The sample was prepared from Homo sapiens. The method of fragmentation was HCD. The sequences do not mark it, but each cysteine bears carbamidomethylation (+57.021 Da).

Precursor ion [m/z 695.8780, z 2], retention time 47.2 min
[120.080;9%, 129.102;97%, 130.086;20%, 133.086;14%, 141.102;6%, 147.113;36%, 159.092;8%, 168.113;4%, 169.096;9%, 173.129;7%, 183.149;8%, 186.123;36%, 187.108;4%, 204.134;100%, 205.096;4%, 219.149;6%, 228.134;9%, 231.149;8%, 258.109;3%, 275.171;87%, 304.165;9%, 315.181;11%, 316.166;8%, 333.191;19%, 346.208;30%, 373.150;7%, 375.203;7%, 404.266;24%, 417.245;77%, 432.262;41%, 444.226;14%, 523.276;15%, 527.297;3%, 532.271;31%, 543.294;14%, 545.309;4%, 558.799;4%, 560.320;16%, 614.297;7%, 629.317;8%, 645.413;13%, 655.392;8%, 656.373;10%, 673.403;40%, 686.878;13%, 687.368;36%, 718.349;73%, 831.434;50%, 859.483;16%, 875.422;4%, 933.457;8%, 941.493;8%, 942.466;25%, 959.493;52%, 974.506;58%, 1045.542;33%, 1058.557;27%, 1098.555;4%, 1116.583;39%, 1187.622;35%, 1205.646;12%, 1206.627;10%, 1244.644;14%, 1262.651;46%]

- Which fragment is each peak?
  immonium F: 120.080
y(1)-H2O: 129.102
y(1)-NH3: 130.086
y(1): 147.113
immonium W: 159.092
b(2)-H2O: 168.113
b(2)-NH3: 169.096
b(2): 186.123
y(2)-NH3: 187.108
y(2): 204.134
int. GF: 205.096
int. VQ: 228.134
int. DAA: 258.109
y(3): 275.171
int. GFV: 304.165
b(3)-H2O: 315.181
b(3)-NH3: 316.166
b(3): 333.191
y(4): 346.208
int. WDA: 373.150
int. FVQ: 375.203
a(4): 404.266
y(5): 417.245
b(4): 432.262
b(9)++: 523.276
int. VQIW: 527.297
y(6): 532.271
b(5)-NH3: 543.294
b(10)++: 558.799
b(5): 560.320
b(6)-H2O: 655.392
b(6)-NH3: 656.373
b(6): 673.403
parent-H2O++: 686.878
parent-NH3++: 687.368
y(7): 718.349
y(8): 831.434
b(7): 859.483
y(9)-NH3: 942.466
y(9): 959.493
b(8): 974.506
b(9): 1045.542
y(10): 1058.557
b(10): 1116.583
b(11): 1187.622
b(12): 1244.644
y(12): 1262.651

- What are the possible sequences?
  KGFVQIWDAAAGK
Assignment confidence: almost certain

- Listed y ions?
  y1, y2, y3, y4, y5, y6, y7, y8, y9, y10 and y12.